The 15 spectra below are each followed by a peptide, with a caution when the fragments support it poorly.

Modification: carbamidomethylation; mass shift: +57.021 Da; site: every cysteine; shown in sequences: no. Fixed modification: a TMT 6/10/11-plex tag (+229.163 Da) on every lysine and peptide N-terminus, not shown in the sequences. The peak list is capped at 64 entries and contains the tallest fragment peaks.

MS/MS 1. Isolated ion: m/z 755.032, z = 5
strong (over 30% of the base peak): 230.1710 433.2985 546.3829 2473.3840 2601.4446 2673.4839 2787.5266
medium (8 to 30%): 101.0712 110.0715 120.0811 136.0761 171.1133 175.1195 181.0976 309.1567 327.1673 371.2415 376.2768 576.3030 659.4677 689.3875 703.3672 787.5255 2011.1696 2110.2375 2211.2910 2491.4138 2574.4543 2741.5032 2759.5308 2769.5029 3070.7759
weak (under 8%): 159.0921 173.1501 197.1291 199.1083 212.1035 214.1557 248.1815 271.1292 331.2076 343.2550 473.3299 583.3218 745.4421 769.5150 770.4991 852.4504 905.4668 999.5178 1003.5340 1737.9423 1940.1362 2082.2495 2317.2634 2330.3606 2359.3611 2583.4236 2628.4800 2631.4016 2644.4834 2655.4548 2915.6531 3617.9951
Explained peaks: 101.07 is immonium Q, 120.08 is immonium F, 136.08 is immonium Y, 171.11 is int. AV, 181.10 is int. PT-H2O, 199.11 is int. PT, 212.10 is int. NP, 230.17 is cleaved tag, 309.16 is int. PTQ-H2O, 327.17 is int. PTQ, 376.28 is y1, 433.30 is y2, 546.38 is y3, 576.30 is b3, 659.47 is y4, 689.39 is b4, 770.50 is y5-NH3, 787.53 is y5, 852.45 is b5, 999.52 is b6, 1940.14 is b10, 2011.17 is b11, 2082.25 is a12, 2110.24 is b12, 2211.29 is b13, 2473.38 is b15, 2583.42 is b16-H2O, 2601.44 is b16, 2655.45 is b17-NH3, 2769.50 is b18-NH3
Top candidate: TMNIYFPKKEAVTFDQANPTQILGK
Confidence: 99%
Modifications: only the fixed ones
Neutral mass: 3770.124 Da

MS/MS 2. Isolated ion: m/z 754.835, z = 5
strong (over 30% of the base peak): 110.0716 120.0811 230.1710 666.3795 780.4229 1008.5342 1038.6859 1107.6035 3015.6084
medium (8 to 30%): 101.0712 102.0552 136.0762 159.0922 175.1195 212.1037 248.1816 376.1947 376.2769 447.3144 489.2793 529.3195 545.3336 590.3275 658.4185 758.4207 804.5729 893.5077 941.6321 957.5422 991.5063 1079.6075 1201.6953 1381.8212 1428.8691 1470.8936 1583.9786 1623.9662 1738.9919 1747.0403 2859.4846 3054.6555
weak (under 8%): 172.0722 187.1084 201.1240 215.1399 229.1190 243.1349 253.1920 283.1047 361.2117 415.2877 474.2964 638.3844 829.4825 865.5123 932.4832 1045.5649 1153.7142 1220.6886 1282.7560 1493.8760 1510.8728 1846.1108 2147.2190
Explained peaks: 101.07 is immonium Q, 102.06 is immonium E, 110.07 is immonium H, 136.08 is immonium Y, 159.09 is immonium W, 230.17 is cleaved tag, 361.21 is b1, 376.28 is y1, 447.31 is y2, 474.30 is b2, 545.33 is b3, 658.42 is b4, 804.57 is y3, 829.48 is b6, 865.51 is b12-NH3++, 941.63 is y4, 957.54 is b7, 1038.69 is y5, 1153.71 is y6, 1282.76 is y7, 1381.82 is y8, 1470.89 is b10, 1510.87 is y9, 1583.98 is b11, 1623.97 is y10, 1738.99 is y11, 1747.04 is b12, 1846.11 is b13, 2147.22 is b15
Top candidate: MLALGNQVGKLYVWDLEVEDPHKAK
Confidence: 99%
Modifications: only the fixed ones
Neutral mass: 3769.139 Da

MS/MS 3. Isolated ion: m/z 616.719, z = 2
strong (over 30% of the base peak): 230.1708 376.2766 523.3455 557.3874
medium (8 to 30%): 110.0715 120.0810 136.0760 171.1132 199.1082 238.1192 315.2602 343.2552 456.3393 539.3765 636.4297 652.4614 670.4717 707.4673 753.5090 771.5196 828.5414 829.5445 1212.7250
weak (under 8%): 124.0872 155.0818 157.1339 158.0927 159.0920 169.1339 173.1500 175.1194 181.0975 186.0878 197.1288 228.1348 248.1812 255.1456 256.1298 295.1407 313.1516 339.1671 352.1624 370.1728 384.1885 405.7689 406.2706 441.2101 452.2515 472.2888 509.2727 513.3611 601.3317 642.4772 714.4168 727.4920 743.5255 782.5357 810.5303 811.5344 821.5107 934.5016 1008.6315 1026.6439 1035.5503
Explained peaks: no ion series assigned
Top candidate: no peptide assigned
Neutral mass: 1231.423 Da

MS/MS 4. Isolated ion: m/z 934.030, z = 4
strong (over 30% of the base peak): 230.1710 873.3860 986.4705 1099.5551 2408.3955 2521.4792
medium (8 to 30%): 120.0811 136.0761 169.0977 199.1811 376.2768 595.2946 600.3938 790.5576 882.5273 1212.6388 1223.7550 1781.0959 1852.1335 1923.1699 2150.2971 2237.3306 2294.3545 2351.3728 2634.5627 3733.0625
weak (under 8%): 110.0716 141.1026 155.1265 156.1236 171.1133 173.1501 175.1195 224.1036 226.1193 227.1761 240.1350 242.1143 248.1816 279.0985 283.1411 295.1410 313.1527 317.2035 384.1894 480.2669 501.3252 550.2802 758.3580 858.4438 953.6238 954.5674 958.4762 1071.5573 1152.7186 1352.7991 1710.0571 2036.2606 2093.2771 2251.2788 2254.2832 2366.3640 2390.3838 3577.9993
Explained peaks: 136.08 is immonium Y, 171.11 is int. IG, 199.18 is int. LI-CO, 227.18 is int. LI, 230.17 is cleaved tag, 279.10 is int. YD, 317.20 is b1, 376.28 is y1, 480.27 is b2, 595.29 is b3, 758.36 is b4, 790.56 is y3, 873.39 is b5, 953.62 is y4, 958.48 is a6, 986.47 is b6, 1071.56 is a7, 1099.56 is b7, 1152.72 is y6, 1212.64 is b8, 1223.76 is y7, 1352.80 is y8, 1710.06 is y9, 1781.10 is y10, 1852.13 is y11, 1923.17 is y12, 2036.26 is y13, 2093.28 is y14, 2150.30 is y15, 2237.33 is y16, 2294.35 is y17, 2351.37 is y18, 2390.38 is y19-H2O, 2408.40 is y19, 2521.48 is y20, 2634.56 is y21
Top candidate: SYDYDLIIIGGGSGGLAAAKEAAQYGKK
Confidence: 99%
Modifications: only the fixed ones
Neutral mass: 3732.091 Da

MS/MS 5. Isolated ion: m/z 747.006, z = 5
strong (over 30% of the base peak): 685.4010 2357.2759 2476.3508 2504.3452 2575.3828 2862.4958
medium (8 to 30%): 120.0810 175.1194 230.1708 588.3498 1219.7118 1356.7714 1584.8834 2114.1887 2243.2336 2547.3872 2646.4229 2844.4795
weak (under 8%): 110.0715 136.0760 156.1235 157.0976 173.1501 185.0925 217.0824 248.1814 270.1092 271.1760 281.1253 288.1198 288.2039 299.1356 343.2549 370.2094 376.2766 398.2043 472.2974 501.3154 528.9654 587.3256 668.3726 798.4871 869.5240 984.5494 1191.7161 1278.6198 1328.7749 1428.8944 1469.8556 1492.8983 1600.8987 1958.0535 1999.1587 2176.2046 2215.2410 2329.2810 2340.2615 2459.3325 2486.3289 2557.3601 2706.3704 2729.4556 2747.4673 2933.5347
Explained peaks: 110.07 is immonium H, 120.08 is immonium F, 157.10 is int. PS-CO, 175.12 is y1, 185.09 is int. PS, 217.08 is int. TD, 230.17 is cleaved tag, 270.11 is int. ATD-H2O, 271.18 is y2-NH3, 281.13 is int. PSN-H2O, 288.12 is int. ATD, 288.20 is y2, 299.14 is int. PSN, 343.25 is b1, 398.20 is int. PSNV, 472.30 is b2, 501.32 is y4, 528.97 is b9+++, 587.33 is b3, 588.35 is y5, 668.37 is y6-NH3, 685.40 is y6, 798.49 is y7, 869.52 is y8, 984.55 is y9, 1191.72 is a6, 1219.71 is b6, 1328.77 is a7, 1356.77 is b7, 1469.86 is b8, 1584.88 is b9, 1999.16 is b11, 2114.19 is b12, 2215.24 is a13, 2243.23 is b13, 2329.28 is a14, 2340.26 is b14-NH3, 2357.28 is b14, 2476.35 is a15, 2486.33 is b15-H2O, 2504.35 is b15, 2547.39 is a16, 2557.36 is b16-H2O, 2575.38 is b16, 2646.42 is b17, 2729.46 is b18-H2O, 2747.47 is b18, 2844.48 is b19-H2O, 2862.50 is b19, 2933.53 is b20
Top candidate: LEDFQKHLDGKDENFAATDAIPSNVLR
Confidence: 99%
Modifications: only the fixed ones
Neutral mass: 3729.994 Da

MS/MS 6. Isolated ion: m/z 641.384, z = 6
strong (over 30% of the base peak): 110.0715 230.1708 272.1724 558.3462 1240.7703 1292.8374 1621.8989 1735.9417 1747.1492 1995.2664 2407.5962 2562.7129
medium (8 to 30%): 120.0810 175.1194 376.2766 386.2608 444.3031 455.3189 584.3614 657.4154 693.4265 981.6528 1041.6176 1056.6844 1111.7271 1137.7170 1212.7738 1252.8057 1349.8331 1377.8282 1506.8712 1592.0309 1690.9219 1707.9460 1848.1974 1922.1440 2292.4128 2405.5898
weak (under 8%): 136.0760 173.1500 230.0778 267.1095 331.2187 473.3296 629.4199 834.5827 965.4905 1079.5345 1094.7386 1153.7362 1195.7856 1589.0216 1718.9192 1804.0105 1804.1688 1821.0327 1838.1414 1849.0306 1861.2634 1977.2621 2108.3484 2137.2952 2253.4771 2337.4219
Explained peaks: 110.07 is immonium H, 120.08 is immonium F, 230.08 is int. DN, 230.17 is cleaved tag, 267.11 is int. EH, 331.22 is b1, 376.28 is y1, 444.30 is b2, 455.32 is int. PK, 558.35 is b3, 584.36 is int. PKE, 629.42 is a4, 657.42 is b4, 834.58 is y3, 965.49 is int. PKEHED, 981.65 is y4, 1094.74 is y5, 1111.73 is b6, 1195.79 is y6, 1212.77 is a7, 1240.77 is b7, 1292.84 is y7, 1349.83 is a8, 1377.83 is b8, 1506.87 is b9, 1621.90 is b10, 1707.95 is a11, 1718.92 is b11-NH3, 1735.94 is b11, 1747.15 is y9, 1821.03 is a12, 1848.20 is y10, 1849.03 is b12, 1922.14 is parent++, 1977.26 is y11-H2O, 1995.27 is y11, 2108.35 is y12, 2337.42 is y14
Top candidate: TLNVPKEHEDNIFTPKPTLFTKK
Confidence: 99%
Modifications: only the fixed ones
Neutral mass: 3842.260 Da

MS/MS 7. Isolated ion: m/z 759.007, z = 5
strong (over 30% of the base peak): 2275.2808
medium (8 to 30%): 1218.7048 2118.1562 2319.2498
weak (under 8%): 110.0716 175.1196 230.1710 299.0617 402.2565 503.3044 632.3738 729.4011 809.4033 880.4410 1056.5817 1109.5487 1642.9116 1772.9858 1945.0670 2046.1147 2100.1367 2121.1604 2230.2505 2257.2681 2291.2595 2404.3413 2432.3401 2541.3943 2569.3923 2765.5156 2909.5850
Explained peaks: 110.07 is immonium H, 175.12 is y1, 230.17 is cleaved tag, 809.40 is y7, 880.44 is y8, 1109.55 is y10, 2291.26 is a14, 2319.25 is b14, 2404.34 is a15, 2432.34 is b15, 2541.39 is a16, 2569.39 is b16, 2765.52 is b18-H2O
Top candidate: GEFKDEEETVTTKHIHITQATETTTTR
Confidence: 90%
Modifications: only the fixed ones
Neutral mass: 3789.999 Da

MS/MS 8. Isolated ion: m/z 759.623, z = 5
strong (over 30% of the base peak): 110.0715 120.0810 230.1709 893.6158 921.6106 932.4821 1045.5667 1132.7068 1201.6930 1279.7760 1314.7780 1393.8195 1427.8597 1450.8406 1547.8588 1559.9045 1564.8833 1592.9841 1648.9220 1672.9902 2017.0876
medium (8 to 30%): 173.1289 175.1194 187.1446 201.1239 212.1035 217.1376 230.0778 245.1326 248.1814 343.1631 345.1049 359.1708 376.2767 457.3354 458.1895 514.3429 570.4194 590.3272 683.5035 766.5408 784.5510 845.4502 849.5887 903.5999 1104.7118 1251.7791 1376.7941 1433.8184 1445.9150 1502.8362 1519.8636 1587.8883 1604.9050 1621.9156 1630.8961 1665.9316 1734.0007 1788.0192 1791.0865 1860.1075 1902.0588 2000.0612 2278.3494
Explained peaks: no ion series assigned
Top candidate: no peptide assigned
Neutral mass: 3793.079 Da

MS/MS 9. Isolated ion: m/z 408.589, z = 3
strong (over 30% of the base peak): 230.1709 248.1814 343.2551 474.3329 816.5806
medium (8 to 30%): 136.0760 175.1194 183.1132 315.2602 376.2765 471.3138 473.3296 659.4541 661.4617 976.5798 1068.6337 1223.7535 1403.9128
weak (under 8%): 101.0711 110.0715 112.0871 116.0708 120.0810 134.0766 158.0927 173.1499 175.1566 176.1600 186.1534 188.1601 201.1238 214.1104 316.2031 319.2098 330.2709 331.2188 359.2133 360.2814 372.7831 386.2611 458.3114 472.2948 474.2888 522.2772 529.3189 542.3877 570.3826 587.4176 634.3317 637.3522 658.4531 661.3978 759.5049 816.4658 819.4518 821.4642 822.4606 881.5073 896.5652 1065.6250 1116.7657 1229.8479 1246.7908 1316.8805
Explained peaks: no ion series assigned
Top candidate: no reliable match
Neutral mass: 1222.745 Da

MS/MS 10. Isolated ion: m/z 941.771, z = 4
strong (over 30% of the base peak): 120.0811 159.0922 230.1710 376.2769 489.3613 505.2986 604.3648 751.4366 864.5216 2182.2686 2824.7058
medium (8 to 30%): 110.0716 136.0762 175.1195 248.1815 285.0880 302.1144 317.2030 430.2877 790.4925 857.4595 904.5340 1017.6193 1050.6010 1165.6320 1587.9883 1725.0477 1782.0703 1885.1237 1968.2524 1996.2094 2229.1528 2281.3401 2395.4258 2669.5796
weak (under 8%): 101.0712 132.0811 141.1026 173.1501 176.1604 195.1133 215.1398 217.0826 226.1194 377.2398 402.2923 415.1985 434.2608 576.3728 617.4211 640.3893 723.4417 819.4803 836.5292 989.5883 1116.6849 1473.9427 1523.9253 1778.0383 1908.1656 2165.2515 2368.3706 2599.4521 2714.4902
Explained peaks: 110.07 is immonium H, 120.08 is immonium F, 159.09 is immonium W, 215.14 is int. IT, 230.17 is cleaved tag, 302.11 is int. WD, 376.28 is y1, 377.24 is b1, 415.20 is int. LWD, 434.26 is b2, 489.36 is y2, 505.30 is b3, 576.37 is a4, 604.36 is b4, 723.44 is a5, 751.44 is b5, 790.49 is y5, 836.53 is a6, 864.52 is b6, 904.53 is y6, 1017.62 is y7, 1050.60 is b7, 1116.68 is y8, 1165.63 is b8, 1473.94 is y9, 1587.99 is y10, 1725.05 is y11, 1782.07 is y12, 1996.21 is y14, 2165.25 is y16-NH3, 2182.27 is y16, 2281.34 is y17, 2368.37 is y18, 2599.45 is y21, 2714.49 is y22
Top candidate: FGAVFLWDSGSSVGEITGHNKVINSVDIK
Confidence: 99%
Modifications: only the fixed ones
Neutral mass: 3763.055 Da

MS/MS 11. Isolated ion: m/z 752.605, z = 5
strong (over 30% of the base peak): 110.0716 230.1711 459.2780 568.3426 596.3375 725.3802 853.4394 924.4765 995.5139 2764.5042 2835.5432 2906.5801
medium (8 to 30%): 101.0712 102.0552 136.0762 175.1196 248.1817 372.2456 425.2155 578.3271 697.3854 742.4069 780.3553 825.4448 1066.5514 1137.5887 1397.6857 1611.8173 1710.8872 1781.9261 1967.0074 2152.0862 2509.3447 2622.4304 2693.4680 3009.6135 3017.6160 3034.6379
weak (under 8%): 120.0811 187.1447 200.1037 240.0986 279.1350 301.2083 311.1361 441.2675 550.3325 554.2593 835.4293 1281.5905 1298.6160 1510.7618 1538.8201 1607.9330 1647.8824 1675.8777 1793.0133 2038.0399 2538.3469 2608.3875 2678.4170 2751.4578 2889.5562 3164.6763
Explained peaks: 101.07 is immonium Q, 102.06 is immonium E, 110.07 is immonium H, 136.08 is immonium Y, 175.12 is y1, 200.10 is int. QA, 230.17 is cleaved tag, 301.21 is b1, 372.25 is b2, 425.22 is y3, 441.27 is b3-H2O, 459.28 is b3, 554.26 is y4, 568.34 is a4, 578.33 is b4-H2O, 596.34 is b4, 697.39 is a5, 725.38 is b5, 780.36 is y6, 825.44 is a6, 835.43 is b6-H2O, 853.44 is b6, 924.48 is b7, 995.51 is b8, 1066.55 is b9, 1137.59 is b10, 1281.59 is y10-NH3, 1298.62 is y10, 1397.69 is y11, 1510.76 is y12, 1607.93 is b12, 1611.82 is y13, 1710.89 is y14, 1781.93 is y15, 1793.01 is b14, 1967.01 is y17, 2038.04 is y18, 2152.09 is y19, 2509.34 is y20, 2622.43 is y21, 2693.47 is y22, 2764.50 is y23, 2835.54 is y24, 2889.56 is y25-NH3, 2906.58 is y25, 3017.62 is y26-NH3, 3034.64 is y26
Top candidate: AASHEQAAAALKNAGQAVTIVAQYRPEEYSR
Confidence: 99%
Modifications: only the fixed ones
Neutral mass: 3757.989 Da

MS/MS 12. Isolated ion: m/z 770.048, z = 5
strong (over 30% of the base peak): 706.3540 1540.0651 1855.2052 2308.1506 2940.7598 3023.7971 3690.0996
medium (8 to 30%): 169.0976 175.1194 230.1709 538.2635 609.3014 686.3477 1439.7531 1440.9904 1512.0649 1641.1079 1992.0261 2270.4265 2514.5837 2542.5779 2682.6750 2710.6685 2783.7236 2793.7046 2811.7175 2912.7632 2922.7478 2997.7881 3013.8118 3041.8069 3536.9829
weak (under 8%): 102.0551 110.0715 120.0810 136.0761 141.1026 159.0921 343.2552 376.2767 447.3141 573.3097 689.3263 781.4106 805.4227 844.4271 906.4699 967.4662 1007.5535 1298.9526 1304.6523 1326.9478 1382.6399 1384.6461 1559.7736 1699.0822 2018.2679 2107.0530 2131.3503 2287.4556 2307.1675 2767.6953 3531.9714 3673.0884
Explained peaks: 102.06 is immonium E, 120.08 is immonium F, 136.08 is immonium Y, 141.10 is int. PA-CO, 169.10 is int. PA, 175.12 is y1, 230.17 is cleaved tag, 343.26 is b1, 538.26 is y4, 609.30 is y5, 689.33 is y6-NH3, 706.35 is y6, 805.42 is y7, 906.47 is y8, 1298.95 is a6, 1304.65 is y12, 1326.95 is b6, 1440.99 is b7, 1512.06 is a8, 1540.07 is b8, 1559.77 is y15, 1641.11 is b9, 1855.21 is b11, 1992.03 is y18, 2018.27 is b12, 2107.05 is y19, 2131.35 is b13, 2270.43 is b14-NH3, 2287.46 is b14, 2307.17 is y21, 2514.58 is a17, 2542.58 is b17, 2682.68 is a19, 2710.67 is b19, 2783.72 is a20, 2793.70 is b20-H2O, 2811.72 is b20, 2912.76 is a21, 2922.75 is b21-H2O, 2940.76 is b21, 3013.81 is a22, 3023.80 is b22-H2O, 3041.81 is b22
Top candidate: LIGKKVNVTVDYIRPASPATETVPAFSER
Confidence: 99%
Modifications: only the fixed ones
Neutral mass: 3845.204 Da

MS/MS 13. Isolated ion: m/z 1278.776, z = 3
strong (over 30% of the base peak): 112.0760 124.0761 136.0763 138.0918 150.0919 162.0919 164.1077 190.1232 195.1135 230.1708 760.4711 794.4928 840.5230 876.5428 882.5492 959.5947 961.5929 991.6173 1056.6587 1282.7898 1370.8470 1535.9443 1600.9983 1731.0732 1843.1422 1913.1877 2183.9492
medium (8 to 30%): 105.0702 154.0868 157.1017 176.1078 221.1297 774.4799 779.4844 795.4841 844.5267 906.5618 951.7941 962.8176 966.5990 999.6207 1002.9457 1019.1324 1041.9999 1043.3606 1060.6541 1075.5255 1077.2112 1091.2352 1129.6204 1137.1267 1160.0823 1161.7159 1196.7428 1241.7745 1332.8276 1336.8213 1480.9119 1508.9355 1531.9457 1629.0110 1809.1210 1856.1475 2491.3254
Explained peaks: no ion series assigned
Top candidate: no confident match
Neutral mass: 3833.306 Da

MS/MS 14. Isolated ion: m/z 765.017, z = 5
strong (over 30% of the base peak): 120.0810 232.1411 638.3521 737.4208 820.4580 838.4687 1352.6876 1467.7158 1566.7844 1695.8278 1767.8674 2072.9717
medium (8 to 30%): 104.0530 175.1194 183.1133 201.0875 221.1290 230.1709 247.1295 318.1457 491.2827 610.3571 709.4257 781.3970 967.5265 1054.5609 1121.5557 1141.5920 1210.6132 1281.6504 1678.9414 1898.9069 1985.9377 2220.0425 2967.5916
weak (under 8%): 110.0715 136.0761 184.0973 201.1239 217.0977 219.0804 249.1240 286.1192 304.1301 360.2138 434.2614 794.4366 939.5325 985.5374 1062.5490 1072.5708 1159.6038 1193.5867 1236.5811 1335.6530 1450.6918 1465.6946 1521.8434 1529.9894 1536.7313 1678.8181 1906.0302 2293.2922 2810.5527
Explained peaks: no ion series assigned
Top candidate: no confident match
Neutral mass: 3820.049 Da

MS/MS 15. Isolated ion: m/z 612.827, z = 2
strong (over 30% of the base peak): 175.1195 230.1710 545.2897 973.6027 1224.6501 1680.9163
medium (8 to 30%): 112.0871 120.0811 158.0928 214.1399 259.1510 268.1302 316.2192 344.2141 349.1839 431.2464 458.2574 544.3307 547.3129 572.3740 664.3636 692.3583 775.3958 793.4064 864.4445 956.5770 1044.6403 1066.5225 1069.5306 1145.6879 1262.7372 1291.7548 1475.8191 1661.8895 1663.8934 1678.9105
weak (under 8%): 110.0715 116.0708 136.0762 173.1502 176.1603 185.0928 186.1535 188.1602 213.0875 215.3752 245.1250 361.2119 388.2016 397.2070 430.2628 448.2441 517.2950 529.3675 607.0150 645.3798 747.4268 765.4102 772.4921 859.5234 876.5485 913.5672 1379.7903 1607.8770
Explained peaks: 112.09 is immonium R-NH3, 158.09 is y1-NH3, 175.12 is y1, 230.17 is cleaved tag, 245.13 is y2-NH3, 349.18 is y3, 361.21 is b1, 448.24 is b2, 547.31 is b3, 747.43 is b5, 864.44 is y8, 1224.65 is parent
Top candidate: MSVVTESSR
Confidence: 70%
Other contenders: anything else - 30%
Neutral mass: 1223.639 Da

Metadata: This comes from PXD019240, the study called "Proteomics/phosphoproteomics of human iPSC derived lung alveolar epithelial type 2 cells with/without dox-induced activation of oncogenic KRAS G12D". Sample species: Homo sapiens. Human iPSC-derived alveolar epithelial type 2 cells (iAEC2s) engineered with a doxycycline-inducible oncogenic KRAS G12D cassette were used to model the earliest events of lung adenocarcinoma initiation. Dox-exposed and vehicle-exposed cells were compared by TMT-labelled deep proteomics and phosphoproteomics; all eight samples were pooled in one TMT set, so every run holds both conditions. Protein digestion was performed with trypsin. Instrument = Q Exactive HF-X. The software merged each recognised isotope cluster into one peak at charge 1.